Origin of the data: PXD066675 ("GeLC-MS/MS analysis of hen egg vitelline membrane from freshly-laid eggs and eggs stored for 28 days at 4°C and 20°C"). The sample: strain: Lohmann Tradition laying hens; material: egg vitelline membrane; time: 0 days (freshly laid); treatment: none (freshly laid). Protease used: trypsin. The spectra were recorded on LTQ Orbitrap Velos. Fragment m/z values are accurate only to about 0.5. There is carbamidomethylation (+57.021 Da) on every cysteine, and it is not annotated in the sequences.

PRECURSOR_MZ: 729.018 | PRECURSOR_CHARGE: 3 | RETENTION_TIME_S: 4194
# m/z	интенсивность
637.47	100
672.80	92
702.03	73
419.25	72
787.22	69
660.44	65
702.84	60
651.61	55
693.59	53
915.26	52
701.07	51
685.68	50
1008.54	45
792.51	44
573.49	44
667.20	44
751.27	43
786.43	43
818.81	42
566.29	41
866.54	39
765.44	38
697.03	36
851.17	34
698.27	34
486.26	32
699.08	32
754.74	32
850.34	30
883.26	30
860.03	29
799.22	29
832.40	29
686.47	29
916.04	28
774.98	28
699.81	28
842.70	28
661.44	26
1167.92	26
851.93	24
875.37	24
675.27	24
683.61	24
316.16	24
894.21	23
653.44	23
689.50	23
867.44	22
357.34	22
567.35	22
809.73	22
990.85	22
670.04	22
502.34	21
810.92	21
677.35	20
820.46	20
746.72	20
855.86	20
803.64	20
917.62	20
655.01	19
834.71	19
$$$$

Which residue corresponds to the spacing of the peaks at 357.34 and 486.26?
Taking the difference yields 128.92, in agreement with glutamate (E), residue mass 129.04.

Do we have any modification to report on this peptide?
Yes. Modification(s): oxidation on M15.

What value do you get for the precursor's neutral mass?
Neutral mass: 2184.032 Da; formula: (m/z − 1.00728) × 3.

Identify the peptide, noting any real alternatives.
GLWEKAFKDEDTQAM(+15.99)PFR, probability 0.99

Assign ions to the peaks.
637.47: y5, 419.25: y3, 660.44: b11++, 915.26: y15++, 751.27: y12++, 786.43: y13++, 566.29: y4, 866.54: y7, 765.44: y6, 486.26: b4, 850.34: y14++, 832.40: b7, 774.98: b13++, 867.44: y7 M+1, 357.34: b3, 677.35: y11++

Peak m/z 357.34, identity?
At m/z 357.34: b3, corresponding to the first 3 residues (GLW), charge 1+.